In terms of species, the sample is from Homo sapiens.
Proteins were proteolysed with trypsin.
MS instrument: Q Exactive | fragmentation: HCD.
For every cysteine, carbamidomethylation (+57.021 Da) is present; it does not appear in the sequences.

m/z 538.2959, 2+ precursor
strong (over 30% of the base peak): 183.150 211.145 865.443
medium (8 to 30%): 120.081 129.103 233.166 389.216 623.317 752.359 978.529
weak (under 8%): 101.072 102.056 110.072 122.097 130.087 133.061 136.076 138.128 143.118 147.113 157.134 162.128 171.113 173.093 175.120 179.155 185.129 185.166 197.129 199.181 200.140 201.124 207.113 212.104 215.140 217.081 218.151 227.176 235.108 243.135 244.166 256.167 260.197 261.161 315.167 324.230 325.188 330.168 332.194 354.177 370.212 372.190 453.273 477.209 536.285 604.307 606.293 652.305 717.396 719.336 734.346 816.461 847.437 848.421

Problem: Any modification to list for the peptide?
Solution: Modifications to report: none.

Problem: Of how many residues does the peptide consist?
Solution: The peptide is 10 residues long.

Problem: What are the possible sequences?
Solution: PILESFGNAK
Probability: 99%

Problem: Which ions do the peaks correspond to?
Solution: y1 at 147.113 | y2 at 218.151 | y3 at 332.194 | y4 at 389.216 | y5 at 536.285 | y6 at 623.317 | y7 at 752.359 | y8 at 865.443 | y9 at 978.529 | b2 at 211.145 | b3 at 324.230 | b4 at 453.273 | y1-H2O at 129.103 | y1-NH3 at 130.087 | y2-H2O at 200.140 | y2-NH3 at 201.124 | y3-NH3 at 315.167 | y4-NH3 at 372.190 | y6-NH3 at 606.293 | y7-H2O at 734.346 | y8-H2O at 847.437 | y8-NH3 at 848.421 | a2 at 183.150 | internal IL-CO at 199.181 | internal SF-CO at 207.113 | internal LE-CO at 215.140 | internal ES at 217.081 | internal IL at 227.176 | internal SF at 235.108 | internal LE at 243.135 | internal LES at 330.168 | immonium E at 102.056 | immonium F at 120.081